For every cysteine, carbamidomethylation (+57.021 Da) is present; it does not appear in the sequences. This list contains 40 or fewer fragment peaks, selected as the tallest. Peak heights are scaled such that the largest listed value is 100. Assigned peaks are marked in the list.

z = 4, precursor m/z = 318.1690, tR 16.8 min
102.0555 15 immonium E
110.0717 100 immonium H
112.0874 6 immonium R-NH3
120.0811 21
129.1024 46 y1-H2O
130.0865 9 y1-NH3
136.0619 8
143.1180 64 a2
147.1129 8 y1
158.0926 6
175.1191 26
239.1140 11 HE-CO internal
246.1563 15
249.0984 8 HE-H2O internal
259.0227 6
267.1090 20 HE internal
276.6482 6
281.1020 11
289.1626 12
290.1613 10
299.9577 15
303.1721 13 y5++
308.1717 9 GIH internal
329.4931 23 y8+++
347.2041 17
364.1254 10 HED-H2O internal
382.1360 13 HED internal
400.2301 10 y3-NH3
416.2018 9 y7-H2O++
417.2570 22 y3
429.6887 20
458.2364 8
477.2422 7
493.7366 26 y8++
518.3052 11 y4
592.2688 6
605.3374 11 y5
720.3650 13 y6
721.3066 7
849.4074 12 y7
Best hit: LGIHEDSTNRK, confident, 99%
Modified residues: none
Mass error: -0.3 ppm
Explained intensity: 70%
Cleavages seen: 7 of 10

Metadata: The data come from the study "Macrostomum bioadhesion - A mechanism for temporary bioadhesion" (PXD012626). The analysed material came from Macrostomum lignano. Sample conditions: strain: DV1. Protein cleavage by trypsin. How were the spectra acquired? On Q Exactive, using HCD.